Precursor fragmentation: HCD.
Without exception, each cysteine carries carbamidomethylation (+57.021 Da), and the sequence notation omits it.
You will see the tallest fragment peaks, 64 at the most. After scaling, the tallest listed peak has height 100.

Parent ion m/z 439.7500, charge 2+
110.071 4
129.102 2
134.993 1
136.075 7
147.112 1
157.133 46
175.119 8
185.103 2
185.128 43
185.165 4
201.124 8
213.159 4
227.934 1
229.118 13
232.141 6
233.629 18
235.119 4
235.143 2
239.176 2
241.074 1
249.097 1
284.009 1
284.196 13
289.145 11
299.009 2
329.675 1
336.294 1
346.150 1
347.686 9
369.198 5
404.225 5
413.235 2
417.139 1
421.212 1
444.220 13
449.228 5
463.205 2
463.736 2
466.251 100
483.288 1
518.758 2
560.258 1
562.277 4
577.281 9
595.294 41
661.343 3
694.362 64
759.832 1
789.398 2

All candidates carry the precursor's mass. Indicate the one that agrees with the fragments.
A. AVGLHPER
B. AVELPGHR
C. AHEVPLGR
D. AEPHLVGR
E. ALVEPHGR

Answer E: ALVEPHGR. The counts of b and y ions that match are 2 for A, 6 for B, 3 for C, 3 for D and 12 for E.

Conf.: 0.90
Interpreted peaks: imm H 110.071 | a2 157.133 | y1 175.119 | b2 185.128 | int. LV-CO 185.165 | int. VE-CO 201.124 | int. LV 213.159 | int. VE 229.118 | y2 232.141 | y4 2+ 233.629 | int. PH 235.119 | b3 284.196 | y5-H2O 2+ 289.145 | y6 2+ 347.686 | y3 369.198 | y7 2+ 404.225 | b4 413.235 | y4-NH3 449.228 | y4 466.251 | y5-H2O 577.281 | y5 595.294 | y6 694.362